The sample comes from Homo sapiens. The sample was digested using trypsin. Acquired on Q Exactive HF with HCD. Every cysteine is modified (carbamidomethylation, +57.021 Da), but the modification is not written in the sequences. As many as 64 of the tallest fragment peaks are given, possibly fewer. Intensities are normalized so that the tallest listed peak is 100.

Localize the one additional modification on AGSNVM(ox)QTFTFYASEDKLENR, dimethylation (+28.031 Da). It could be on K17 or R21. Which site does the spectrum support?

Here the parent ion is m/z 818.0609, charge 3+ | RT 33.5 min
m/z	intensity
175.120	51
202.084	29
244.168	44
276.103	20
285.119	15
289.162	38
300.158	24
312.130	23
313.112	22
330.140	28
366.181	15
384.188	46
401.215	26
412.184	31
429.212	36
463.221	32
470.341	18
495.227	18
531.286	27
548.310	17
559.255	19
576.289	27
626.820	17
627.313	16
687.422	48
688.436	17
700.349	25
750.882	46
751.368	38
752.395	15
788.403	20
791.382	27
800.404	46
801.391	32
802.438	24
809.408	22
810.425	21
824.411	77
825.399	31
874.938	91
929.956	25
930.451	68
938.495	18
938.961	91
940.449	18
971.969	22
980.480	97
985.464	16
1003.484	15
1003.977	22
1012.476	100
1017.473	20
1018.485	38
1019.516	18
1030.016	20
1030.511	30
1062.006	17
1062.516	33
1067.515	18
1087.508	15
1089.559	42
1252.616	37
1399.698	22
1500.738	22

Ion evidence (y1 at 175.120, y2 at 289.162 and y4 at 531.286) fits K17, not R21. K17 carries the modification: AGSNVM(ox)QTFTFYASEDK(me2)LENR.

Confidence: 0.90
Peak labels: y1 175.120, y2 289.162, y4 531.286, y5 687.422, y6 802.438, y9 1089.559, y10 1252.616, y10^2 626.820, y11 1399.698, y11^2 700.349, y12 1500.738, y12^2 750.882, y13^2 824.411, y14^2 874.938, y15^2 938.961, y16^2 1012.476, y17^2 1062.006, b4 330.140, b5 429.212, y15-H2O^2 929.956, y15-NH3^2 930.451, y16-CH4SO^2 980.480, y16-H2O^2 1003.484, y16-NH3^2 1003.977, y17-CH4SO^2 1030.016, b4-H2O 312.130, b4-NH3 313.112, b5-NH3 412.184, a5 401.215, int(SN) 202.084, int(M(ox)Q) 276.103, int(FTFY) 559.255, y17-CH4SO^2 13C 1030.511, y17^2 13C 1062.516